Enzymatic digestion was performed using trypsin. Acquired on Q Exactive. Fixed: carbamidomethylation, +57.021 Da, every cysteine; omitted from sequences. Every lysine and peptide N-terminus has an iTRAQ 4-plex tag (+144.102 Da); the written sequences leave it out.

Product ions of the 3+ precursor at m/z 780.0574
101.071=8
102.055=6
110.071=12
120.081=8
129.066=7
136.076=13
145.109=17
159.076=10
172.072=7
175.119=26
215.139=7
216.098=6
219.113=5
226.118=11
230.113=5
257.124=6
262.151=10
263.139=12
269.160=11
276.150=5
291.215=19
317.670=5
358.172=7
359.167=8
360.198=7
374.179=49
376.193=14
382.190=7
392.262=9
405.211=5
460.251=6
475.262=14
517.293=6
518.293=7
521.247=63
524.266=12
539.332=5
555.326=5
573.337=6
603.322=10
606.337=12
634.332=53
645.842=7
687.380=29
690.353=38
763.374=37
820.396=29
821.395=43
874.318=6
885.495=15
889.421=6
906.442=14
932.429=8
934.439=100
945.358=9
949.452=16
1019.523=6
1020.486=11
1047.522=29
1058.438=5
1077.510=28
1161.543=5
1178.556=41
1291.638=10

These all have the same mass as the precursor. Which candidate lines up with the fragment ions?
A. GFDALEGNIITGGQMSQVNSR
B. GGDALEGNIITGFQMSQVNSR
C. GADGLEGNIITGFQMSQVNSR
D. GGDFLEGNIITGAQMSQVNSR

It is D, GGDFLEGNIITGAQMSQVNSR. For the b and y ions, the match counts are 8 for A, 9 for B, 8 for C and 19 for D.

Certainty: 99%
Fragment ions: {"b(8)": 934.439, "b(4)": 521.247, "b(5)": 634.332, "b(3)": 374.179, "y(7)": 821.395, "y(11)": 1178.556, "y(6)": 690.353, "b(6)": 763.374, "b(9)": 1047.522, "b(7)": 820.396, "y(10)": 1077.510, "y(1)": 175.119, "tag ion": 145.109, "y(8)": 949.452, "a(8)": 906.442, "y(4)": 475.262, "y(3)": 376.193, "a(5)": 606.337, "y(9)": 1020.486, "y(12)": 1291.638, "y(5)": 603.322, "y(2)": 262.151, "internal TG": 159.076, "imm Q": 101.071, "y(8)-NH3": 932.429, "y(3)-NH3": 359.167, "imm F": 120.081, "internal GA": 129.066, "internal GN": 172.072, "internal TGAQ": 358.172, "internal IT": 215.139, "internal GAQ": 257.124, "imm E": 102.055, "internal SQ": 216.098, "a(9)": 1019.523, "internal TGA": 230.113}